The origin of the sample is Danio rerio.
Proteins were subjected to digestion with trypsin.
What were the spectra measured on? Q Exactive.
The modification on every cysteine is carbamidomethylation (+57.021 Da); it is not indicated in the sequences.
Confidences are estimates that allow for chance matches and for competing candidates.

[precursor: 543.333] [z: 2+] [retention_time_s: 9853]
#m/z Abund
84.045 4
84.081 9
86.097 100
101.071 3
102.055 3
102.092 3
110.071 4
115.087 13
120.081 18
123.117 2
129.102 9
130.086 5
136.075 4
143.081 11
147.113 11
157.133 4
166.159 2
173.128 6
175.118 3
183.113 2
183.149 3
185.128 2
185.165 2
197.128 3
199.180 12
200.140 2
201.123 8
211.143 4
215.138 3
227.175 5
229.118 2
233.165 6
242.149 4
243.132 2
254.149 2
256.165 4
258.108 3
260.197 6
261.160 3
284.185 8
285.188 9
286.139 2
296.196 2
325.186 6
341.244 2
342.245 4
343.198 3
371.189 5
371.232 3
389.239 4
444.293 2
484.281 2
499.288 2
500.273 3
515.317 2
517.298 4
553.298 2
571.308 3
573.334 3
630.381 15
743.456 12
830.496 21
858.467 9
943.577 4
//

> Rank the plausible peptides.
AALSILQELK 99%

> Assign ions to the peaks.
84.045 = immonium E-H2O | 84.081 = immonium K-NH3 | 86.097 = immonium L/I | 101.071 = immonium Q | 102.055 = immonium E | 115.087 = a2 | 129.102 = y1-H2O | 130.086 = y1-NH3 | 143.081 = b2 | 147.113 = y1 | 157.133 = internal-AL-CO | 173.128 = internal-LS-CO | 183.113 = internal-LS-H2O | 185.128 = internal-AL | 199.180 = internal-IL-CO | 201.123 = internal-LS | 215.138 = internal-EL-CO | 227.175 = internal-IL | 242.149 = internal-LQ | 243.132 = internal-EL | 256.165 = b3 | 258.108 = internal-QE | 260.197 = y2 | 325.186 = b4-H2O | 343.198 = b4 | 371.232 = y3-H2O | 389.239 = y3 | 499.288 = y4-H2O | 500.273 = y4-NH3 | 517.298 = y4 | 630.381 = y5 | 830.496 = y7 | 943.577 = y8

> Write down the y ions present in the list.
y1, y2, y3, y4, y5, y7 and y8.

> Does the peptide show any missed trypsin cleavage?
Zero missed sites.

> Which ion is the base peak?
At m/z 86.097: immonium L/I, corresponding to the immonium ion of leucine or isoleucine.

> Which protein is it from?
Double-stranded RNA-binding protein Staufen homolog 2 (stau2, Q7ZW47), residues 264 to 273.